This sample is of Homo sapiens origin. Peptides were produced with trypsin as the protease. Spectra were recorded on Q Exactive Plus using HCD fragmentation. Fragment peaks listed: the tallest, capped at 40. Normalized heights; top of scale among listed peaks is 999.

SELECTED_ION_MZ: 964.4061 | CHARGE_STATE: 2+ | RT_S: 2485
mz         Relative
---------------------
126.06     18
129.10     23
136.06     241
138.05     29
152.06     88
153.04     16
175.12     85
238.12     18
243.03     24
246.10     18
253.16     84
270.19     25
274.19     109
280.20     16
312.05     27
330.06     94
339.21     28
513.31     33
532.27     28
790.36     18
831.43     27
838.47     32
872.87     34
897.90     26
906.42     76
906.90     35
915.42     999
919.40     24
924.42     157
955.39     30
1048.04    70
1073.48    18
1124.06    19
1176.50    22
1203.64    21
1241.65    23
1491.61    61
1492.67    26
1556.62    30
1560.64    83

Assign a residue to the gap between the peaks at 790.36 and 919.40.
Between the peaks lies a gap of 129.04, matching glutamate (E), for which the residue mass is 129.04.

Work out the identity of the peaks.
175.12 is y1, 253.16 is b2-NH3, 270.19 is b2, 274.19 is y2, 339.21 is b3-H3PO4, 532.27 is y4, 790.36 is y6, 915.42 is precursor-H3PO4^2, 919.40 is y7, 955.39 is precursor-H2O^2, 1176.50 is y9, 1491.61 is y11, 1556.62 is b12-H3PO4, 1560.64 is y12-H3PO4

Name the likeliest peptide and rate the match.
LRS[+79.9663]WEQEEEEEEVR (99%)